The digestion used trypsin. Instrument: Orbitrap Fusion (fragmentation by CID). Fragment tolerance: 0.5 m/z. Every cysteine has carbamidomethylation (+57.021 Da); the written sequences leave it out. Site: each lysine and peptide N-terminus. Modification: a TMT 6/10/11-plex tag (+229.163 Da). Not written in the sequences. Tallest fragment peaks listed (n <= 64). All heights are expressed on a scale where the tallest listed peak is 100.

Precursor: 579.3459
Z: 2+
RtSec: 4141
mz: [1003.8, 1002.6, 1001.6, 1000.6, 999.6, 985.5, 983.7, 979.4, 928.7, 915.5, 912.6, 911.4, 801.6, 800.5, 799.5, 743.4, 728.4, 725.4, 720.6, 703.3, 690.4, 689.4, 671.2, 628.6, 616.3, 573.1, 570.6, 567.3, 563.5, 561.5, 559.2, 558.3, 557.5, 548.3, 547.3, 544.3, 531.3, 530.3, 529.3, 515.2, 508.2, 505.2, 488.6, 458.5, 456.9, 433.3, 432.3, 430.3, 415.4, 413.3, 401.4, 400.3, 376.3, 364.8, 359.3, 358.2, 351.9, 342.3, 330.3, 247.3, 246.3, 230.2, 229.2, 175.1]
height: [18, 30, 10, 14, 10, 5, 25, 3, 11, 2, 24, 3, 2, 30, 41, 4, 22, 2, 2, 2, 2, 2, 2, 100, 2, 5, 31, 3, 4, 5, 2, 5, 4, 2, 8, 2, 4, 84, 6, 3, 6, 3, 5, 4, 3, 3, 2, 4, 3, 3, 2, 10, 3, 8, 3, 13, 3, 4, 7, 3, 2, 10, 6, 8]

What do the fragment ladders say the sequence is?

Neutral precursor mass: 1156.677 Da, from m/z 579.3459 at charge 2+.

Start at 19.018 (water plus a proton) and follow the y series from the C-terminus:
y1 175.1: +156.1 = R
y2 246.3: +71.2 = A
y3 359.3: +113.0 = L/I
y4 430.3: +71.0 = A
y5 529.3: +99.0 = V
y6 628.6: +99.3 = V
y7 743.4: +114.8 = D
y8 800.5: +57.1 = G
Subtracting the last y ion from MH+: 357.2 = Q with the terminal +229.16

b ladder as read from the N-terminus, with a proton (1.007) as the base:
b1 358.2: +357.2 = Q with the terminal +229.16
b2 415.4: +57.2 = G
b3 530.3: +114.9 = D
b5 728.4: +198.1 = tentatively P + T, or V + V, order unknown
b6 799.5: +71.1 = A
b7 912.6: +113.1 = L/I
b8 983.7: +71.1 = A
From the last b ion up to MH+ less water: 156.0 = R

Matched to QGDVVALAR, 1156.677 Da calc. The masses do not tell L from I, so that choice is not read from the ladders.

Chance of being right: 0.99
Peak annotations: y1 (175.1) | y2-NH3 (229.2) | y2 (246.3) | a1 (330.3) | y3-NH3 (342.3) | b1 (358.2) | y3 (359.3) | y4-NH3 (413.3) | b2 (415.4) | y4 (430.3) | y5 (529.3) | b3 (530.3) | b3+i (531.3) | precursor-H2O²⁺ (570.6) | y6 (628.6) | y7-H2O (725.4) | b5 (728.4) | y7 (743.4) | b6 (799.5) | y8 (800.5) | y8+i (801.6) | b7 (912.6) | b8 (983.7)